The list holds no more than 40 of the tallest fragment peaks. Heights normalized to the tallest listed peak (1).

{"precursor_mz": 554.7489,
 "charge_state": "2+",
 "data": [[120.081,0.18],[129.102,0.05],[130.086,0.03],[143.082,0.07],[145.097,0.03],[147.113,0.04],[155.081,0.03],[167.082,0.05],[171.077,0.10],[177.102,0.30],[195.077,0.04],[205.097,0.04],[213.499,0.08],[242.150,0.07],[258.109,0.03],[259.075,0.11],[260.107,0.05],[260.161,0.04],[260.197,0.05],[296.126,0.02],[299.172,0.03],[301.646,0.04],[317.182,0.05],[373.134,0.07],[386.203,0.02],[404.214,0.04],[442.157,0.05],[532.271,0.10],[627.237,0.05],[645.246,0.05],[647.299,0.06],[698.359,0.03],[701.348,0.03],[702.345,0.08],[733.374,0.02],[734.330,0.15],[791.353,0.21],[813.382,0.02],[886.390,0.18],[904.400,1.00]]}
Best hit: GFP[+15.9949]GSDGASGP[+15.9949]K, probability 0.90
Chemical formula: C46H69N13O19 | Monoisotopic mass: 1107.4833 Da | Share of listed intensity explained: 78% | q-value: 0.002 | Observed mass: 1107.483 Da
Matched peaks:
| m/z | ion |
|---|---|
| 904.40 | y_10+ |
| 177.10 | a_2+ |
| 791.35 | y_9+ |
| 886.39 | y_10-H2O+ |
| 120.08 | immonium F |
| 734.33 | y_8+ |
| 171.08 | int(P[+15.9949]G) |
| 532.27 | y_6+ |
| 242.15 | y_2-H2O+ |
| 373.13 | int(P[+15.9949]GSD) |
| 143.08 | int(P[+15.9949]G-CO) |
| 647.30 | y_7+ |
| 129.10 | y_1-H2O+ |
| 317.18 | y_3+ |
| 147.11 | y_1+ |
| 205.10 | b_2+ |
| 260.16 | y_2+ |
| 404.21 | y_4+ |
| 130.09 | y_1-NH3+ |
| 258.11 | int(P[+15.9949]GS) |
| 299.17 | y_3-H2O+ |
| 386.20 | y_4-H2O+ |

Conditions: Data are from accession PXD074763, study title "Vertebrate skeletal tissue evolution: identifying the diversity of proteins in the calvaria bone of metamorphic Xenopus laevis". The biological source of the sample is Xenopus laevis. Digested with trypsin. MS instrument: Q Exactive HF-X. The peak lists were processed by MaxQuant, which moves fragments of known charge to their 1+ m/z.